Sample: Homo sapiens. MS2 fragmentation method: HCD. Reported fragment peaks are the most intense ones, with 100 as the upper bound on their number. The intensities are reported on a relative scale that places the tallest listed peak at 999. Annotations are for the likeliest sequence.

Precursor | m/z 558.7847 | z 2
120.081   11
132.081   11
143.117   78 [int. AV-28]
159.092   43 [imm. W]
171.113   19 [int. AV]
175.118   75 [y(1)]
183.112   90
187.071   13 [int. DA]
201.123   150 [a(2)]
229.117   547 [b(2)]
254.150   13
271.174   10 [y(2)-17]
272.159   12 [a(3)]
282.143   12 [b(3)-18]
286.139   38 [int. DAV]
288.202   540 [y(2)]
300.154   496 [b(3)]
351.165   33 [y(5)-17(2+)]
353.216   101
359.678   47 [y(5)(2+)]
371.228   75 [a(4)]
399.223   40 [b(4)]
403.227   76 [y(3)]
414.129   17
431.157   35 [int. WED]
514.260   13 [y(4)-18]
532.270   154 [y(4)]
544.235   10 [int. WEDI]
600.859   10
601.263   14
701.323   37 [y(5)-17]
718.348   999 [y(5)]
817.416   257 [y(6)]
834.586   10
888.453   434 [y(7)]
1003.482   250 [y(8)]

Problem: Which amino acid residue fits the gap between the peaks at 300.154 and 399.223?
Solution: Taking the difference yields 99.069, in agreement with valine (V), residue mass 99.068.

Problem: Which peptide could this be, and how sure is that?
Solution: LDAVWEDIR - 99%

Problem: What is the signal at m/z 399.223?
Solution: Identity of m/z 399.223: b(4) - the first 4 residues (LDAV), charge 1+.